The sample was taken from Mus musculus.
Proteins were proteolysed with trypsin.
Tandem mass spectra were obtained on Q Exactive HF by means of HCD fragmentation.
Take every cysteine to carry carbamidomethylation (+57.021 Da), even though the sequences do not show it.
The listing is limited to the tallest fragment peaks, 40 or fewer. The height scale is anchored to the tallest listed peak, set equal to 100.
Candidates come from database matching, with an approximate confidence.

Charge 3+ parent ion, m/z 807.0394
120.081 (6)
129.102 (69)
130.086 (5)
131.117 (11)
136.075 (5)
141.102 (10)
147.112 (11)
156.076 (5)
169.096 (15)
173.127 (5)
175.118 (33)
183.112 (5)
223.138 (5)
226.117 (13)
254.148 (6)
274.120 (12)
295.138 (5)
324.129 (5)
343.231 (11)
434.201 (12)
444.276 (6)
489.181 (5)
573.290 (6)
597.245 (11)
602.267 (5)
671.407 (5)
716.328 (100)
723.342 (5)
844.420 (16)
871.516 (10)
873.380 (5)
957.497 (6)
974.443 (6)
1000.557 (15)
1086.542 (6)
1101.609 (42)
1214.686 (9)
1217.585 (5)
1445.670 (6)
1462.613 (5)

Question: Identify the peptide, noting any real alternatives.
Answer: ICAN[+0.9840]HYITPMMELKPNAGSDR (95%)

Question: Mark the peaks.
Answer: 716.328 [y7], 175.118 [y1], 844.420 [y8], 274.120 [b2], 434.201 [y4], 597.245 [b5], 1445.670 [y13], 974.443 [b8], 1086.542 [y10], 957.497 [y9], 136.075 [imm Y], 1217.585 [y11], 1462.613 [b12], 873.380 [b7], 602.267 [internal PMMEL], 324.129 [internal AN[+0.9840]H], 489.181 [internal PMME], 723.342 [y13++]

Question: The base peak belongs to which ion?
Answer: At m/z 716.328: y7, corresponding to the last 7 residues (PNAGSDR), charge 1+.